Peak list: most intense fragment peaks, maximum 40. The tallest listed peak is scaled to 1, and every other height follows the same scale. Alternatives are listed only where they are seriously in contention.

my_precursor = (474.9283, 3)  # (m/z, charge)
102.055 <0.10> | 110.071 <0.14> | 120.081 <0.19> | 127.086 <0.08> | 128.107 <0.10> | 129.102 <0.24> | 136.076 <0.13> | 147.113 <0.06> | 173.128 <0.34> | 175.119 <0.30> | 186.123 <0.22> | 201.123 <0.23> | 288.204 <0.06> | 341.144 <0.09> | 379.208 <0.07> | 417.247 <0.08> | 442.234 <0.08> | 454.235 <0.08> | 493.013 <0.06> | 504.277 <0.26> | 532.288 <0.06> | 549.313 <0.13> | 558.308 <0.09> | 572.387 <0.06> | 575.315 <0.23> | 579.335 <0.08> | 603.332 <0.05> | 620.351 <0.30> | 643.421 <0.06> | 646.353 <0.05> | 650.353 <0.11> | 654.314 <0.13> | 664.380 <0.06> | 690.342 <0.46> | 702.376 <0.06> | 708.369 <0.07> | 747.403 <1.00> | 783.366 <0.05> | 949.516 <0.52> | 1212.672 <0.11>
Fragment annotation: 102.055 E immonium; 110.071 H immonium; 175.119 y1; 379.208 b3; 417.247 y3; 504.277 y4; 532.288 b5-NH3; 549.313 b5; 575.315 y5; 579.335 y11(2+); 620.351 b6; 690.342 y6
First choice: QHIVAALDASLER
P(correct): 99%
Modified residues: none
Elemental formula: C61H103N19O20
Cleavages seen: 9 of 12
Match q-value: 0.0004
Measured neutral mass: 1421.763 Da
Order not fixed by the main ion series: Q1-H2, V4-A5, L11-E12

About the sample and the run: Sample species: Pseudomonas aeruginosa BWHPSA046. Target proteins of the cyclophostin/cyclipostin analog inhibitor probe CyC32yne were captured from a total lysate of Pseudomonas aeruginosa PAO1 by click-chemistry activity-based protein profiling. Probe-treated lysate was compared with a DMSO control lysate by label-free proteomics. Sample details: strain: PAO1; material: total cell lysate; extract: streptavidin enrichment of desthiobiotin-clicked proteins. The digestion used trypsin. Instrument: Q Exactive Plus. The peak lists were processed by MaxQuant, which moves fragments of known charge to their 1+ m/z.